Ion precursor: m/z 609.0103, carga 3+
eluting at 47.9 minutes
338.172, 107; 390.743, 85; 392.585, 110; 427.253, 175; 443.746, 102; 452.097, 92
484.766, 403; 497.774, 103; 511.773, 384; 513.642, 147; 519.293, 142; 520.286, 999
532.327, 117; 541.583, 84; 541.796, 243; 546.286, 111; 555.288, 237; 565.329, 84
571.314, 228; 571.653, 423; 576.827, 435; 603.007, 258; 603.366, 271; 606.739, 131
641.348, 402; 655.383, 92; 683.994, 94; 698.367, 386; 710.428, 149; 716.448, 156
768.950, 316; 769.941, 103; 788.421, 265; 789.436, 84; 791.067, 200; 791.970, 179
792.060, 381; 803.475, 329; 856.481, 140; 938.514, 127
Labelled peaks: 532.327 = y4 | 603.366 = y5 +A | 716.448 = y6 +L | 803.475 = y7 +S | 519.293 = y9²⁺ +PH | 710.428 = y12²⁺ +LRL | 791.970 = y13²⁺ +Y | 856.481 = y14²⁺ +E | 338.172 = b5²⁺ | 788.421 = b6 +L | 511.773 = b8²⁺ +PH | 555.288 = b9²⁺ +S | 546.286 = b9-H2O²⁺ | 603.007 = precursor-H2O³⁺
Best match: (+42.01)-AEYLRLPHSLAMIRL, very strong
Modifications: acetylation on the N-terminus; Molecular formula: C83H137N23O21S; Error: +0.6 ppm; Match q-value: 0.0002; Protein: Peroxisomal bifunctional enzyme (Ehhadh, Q9DBM2); Precursor neutral mass: 1824.009 Da

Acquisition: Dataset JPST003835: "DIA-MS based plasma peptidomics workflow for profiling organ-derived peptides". Sample organism: Mus musculus. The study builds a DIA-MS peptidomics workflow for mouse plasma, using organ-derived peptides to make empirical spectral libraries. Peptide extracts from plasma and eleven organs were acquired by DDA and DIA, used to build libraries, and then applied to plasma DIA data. Recorded for this sample: material: kidney; extract: endogenous peptide extract. Note that the peptides were measured with no protease digestion. What were the spectra measured on? timsTOF HT.